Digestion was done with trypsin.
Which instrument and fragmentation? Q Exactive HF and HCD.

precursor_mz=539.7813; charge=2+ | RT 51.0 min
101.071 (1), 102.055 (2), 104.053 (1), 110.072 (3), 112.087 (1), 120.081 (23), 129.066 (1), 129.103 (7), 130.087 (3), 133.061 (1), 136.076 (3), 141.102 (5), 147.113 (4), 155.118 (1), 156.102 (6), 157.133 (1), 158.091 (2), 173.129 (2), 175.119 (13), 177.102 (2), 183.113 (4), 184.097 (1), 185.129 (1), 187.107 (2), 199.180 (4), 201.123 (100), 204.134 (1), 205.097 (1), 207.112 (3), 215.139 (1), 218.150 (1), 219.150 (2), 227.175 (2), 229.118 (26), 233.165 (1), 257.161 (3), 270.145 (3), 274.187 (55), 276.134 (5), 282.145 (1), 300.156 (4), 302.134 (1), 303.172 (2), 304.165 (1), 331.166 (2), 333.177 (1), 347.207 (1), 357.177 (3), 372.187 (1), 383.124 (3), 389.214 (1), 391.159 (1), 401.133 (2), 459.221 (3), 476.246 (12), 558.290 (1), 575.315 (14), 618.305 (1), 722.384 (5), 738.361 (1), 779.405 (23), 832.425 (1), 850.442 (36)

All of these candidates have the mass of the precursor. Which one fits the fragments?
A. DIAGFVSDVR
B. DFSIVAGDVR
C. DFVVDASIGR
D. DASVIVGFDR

The peptide is DIAGFVSDVR (A).

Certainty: 99%
Peak annotations:
175.12 y1 +R
274.19 y2 +V
389.21 y3 +D
476.25 y4 +S
575.32 y5 +V
722.38 y6 +F
779.41 y7 +G
850.44 y8 +A
229.12 b2 +DI
300.16 b3 +A
357.18 b4 +G
158.09 y1-NH3
257.16 y2-NH3
372.19 y3-NH3
459.22 y4-NH3
558.29 y5-NH3
832.43 y8-H2O
282.15 b3-H2O
201.12 a2
101.07 internal AG-CO
129.07 internal AG
157.13 internal IA-CO
177.10 internal GF-CO
185.13 internal IA
187.11 internal VS
205.10 internal GF
276.13 internal AGF
302.13 internal VSD
304.17 internal GFV
112.09 imm(R-NH3)
120.08 imm(F)